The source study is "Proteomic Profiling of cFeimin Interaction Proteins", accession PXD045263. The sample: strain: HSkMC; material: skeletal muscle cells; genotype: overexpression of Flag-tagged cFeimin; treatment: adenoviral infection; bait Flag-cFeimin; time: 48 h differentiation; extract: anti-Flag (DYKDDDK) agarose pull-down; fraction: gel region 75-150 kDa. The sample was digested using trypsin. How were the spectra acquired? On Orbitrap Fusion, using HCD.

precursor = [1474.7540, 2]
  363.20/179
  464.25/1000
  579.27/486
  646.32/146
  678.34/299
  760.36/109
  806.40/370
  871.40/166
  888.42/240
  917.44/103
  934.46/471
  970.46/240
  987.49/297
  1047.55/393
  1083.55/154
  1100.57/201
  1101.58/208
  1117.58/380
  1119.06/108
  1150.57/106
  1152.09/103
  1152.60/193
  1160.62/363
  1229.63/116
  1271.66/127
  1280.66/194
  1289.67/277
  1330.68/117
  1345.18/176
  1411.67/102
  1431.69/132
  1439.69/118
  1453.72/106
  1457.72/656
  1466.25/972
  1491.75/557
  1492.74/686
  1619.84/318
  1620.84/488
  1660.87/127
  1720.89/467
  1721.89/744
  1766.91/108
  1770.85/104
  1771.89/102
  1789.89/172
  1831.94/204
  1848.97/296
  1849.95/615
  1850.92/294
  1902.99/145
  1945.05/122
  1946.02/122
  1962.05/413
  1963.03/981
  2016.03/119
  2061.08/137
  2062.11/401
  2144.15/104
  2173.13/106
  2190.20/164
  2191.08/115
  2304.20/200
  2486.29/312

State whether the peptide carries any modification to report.
Yes, modified as follows: oxidation on W13.

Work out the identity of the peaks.
y3 +STR = 363.20; y4 +T = 464.25; y5 +D = 579.27; y6 +V = 678.34; y7 +Q = 806.40; y8 +Q = 934.46; y9 +L = 1047.55; y10 +L = 1160.62; y11 +E = 1289.67; y12 +W[+15.9949] = 1491.75; y13 +K = 1619.84; y14 +T = 1720.89; y16 +LQ = 1962.05; y17 +V = 2061.08; y19²⁺ +NQ = 1152.09; b5 = 646.32; b6 +N = 760.36; b7 +Q = 888.42; b8 +V = 987.49; b9 +L = 1100.57; y8-NH3 = 917.44; y11-H2O = 1271.66; y15-NH3 = 1831.94; b7-NH3 = 871.40; b8-NH3 = 970.46; b9-NH3 = 1083.55; p-NH3²⁺ = 1466.25; b9 M+1 = 1101.58; y19²⁺ M+1 = 1152.60; y12 M+1 = 1492.74; y13 M+1 = 1620.84; y14 M+1 = 1721.89

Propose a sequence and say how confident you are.
FLEQQNQVLQTKW[+15.9949]ELLQQVDTSTR [90%]